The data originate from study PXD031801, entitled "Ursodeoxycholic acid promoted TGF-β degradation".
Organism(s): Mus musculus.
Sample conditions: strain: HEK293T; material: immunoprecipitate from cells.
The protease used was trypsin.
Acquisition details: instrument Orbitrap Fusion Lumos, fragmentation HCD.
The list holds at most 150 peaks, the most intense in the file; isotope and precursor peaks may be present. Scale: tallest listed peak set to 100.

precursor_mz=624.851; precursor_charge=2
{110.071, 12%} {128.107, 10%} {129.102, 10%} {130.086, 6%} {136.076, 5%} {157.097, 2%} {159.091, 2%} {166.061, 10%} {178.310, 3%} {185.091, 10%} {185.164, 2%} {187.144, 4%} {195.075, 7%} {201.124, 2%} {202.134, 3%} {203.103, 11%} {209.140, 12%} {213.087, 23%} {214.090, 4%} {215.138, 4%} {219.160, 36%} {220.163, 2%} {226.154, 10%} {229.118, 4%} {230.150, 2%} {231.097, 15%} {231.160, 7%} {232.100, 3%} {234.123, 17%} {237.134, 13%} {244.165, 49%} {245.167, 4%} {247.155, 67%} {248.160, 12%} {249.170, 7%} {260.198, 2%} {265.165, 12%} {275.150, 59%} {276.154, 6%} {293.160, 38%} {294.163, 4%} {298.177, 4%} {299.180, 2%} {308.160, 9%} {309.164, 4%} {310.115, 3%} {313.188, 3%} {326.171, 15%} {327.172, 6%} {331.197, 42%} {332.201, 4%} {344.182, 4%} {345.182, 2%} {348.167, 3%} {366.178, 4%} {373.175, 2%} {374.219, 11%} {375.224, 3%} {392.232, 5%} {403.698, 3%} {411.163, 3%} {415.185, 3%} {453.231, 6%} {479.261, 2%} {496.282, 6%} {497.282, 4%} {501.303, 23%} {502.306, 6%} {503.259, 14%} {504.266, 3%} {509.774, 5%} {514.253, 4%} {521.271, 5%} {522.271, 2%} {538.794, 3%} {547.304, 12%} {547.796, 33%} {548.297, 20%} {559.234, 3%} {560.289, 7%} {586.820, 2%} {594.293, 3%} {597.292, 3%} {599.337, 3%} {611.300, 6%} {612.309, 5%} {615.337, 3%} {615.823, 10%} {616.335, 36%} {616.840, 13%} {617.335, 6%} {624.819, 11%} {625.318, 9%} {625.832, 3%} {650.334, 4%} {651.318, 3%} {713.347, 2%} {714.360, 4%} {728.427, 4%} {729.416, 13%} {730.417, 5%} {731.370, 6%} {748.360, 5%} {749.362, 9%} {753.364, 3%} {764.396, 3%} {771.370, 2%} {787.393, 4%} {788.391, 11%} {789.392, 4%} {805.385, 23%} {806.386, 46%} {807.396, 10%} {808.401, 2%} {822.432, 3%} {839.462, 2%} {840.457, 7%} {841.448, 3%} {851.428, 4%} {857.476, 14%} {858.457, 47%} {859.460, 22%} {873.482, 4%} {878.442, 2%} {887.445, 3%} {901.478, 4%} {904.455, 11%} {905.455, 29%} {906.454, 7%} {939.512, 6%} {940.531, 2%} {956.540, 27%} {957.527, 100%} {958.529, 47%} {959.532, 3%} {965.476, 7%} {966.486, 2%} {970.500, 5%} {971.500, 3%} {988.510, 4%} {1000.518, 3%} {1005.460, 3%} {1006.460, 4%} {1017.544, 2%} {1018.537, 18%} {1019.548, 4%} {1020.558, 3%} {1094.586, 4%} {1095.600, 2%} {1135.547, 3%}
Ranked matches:
* [Acetyl]-LHVEINGISPK (leaning, 70%)
Annotated peaks:
mz,ion
244.165,y2
331.197,y3
501.303,y5
728.427,y7
857.476,y8
956.540,y9
547.304,y10²⁺
293.160,b2
392.232,b3
521.271,b4
129.102,y1-H2O
130.086,y1-NH3
226.154,y2-H2O
313.188,y3-H2O
839.462,y8-H2O
939.512,y9-NH3
538.794,y10-NH3²⁺
275.150,b2-H2O
374.219,b3-H2O
503.259,b4-H2O
731.370,b6-NH3
788.391,b7-NH3
901.478,b8-NH3
988.510,b9-NH3
128.107,a1
265.165,a2
616.335,prec-NH3²⁺
298.177,internal ISP
348.167,internal HVE-H2O
366.178,internal HVE
479.261,internal HVEI
110.071,imm H
245.167,y2 M+1
276.154,b2-H2O M+1
294.163,b2 M+1
332.201,y3 M+1
375.224,b3-H2O M+1
502.306,y5 M+1
504.266,b4-H2O M+1
522.271,b4 M+1
616.840,prec-NH3²⁺ M+1
789.392,b7-NH3 M+1